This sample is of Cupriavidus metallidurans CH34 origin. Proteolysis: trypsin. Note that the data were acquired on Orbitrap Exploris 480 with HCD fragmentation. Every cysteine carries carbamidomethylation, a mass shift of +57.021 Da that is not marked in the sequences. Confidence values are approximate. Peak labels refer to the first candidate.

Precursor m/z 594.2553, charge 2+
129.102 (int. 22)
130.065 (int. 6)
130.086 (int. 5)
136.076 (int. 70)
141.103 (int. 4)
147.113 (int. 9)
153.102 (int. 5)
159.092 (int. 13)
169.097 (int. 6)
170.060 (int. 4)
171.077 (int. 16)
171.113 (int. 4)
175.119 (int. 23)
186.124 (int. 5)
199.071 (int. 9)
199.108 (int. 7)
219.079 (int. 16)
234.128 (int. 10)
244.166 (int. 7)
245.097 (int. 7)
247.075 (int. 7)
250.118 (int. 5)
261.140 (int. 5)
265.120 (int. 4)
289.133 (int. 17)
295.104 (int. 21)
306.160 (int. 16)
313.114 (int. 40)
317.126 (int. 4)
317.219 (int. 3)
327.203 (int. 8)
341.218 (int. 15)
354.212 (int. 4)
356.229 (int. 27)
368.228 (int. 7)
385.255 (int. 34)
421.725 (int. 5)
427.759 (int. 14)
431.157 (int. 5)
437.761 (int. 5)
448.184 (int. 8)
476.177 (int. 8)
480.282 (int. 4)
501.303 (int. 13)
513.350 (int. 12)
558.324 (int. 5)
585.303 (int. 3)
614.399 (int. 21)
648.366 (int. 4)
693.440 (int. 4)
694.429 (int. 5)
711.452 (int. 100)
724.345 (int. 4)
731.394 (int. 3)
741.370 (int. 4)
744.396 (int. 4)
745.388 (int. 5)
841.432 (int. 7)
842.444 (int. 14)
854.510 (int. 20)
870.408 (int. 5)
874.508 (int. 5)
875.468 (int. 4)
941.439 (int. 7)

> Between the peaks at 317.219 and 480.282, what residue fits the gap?
The match is tyrosine (Y): gap 163.063, residue mass 163.063.

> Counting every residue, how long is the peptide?
It contains 10 residues.

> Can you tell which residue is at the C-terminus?
K = lysine.

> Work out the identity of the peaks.
147.113 → y1 +K
317.219 → y3 +GL
480.282 → y4 +Y
870.408 → y7 +CET
941.439 → y8 +A
247.075 → b2 +DM
129.102 → y1-H2O
130.086 → y1-NH3
219.079 → a2
136.076 → Imm-Y

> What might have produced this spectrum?
DMACETYGLK
P(correct): 99%

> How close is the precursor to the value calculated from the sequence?
Error in ppm: -3.2 (calculated m/z 594.2572).

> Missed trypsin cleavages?
The peptide contains none.

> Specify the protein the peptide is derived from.
Transcriptional regulator, LysR-family (phcA, Q1LJ26), residues 257 to 266.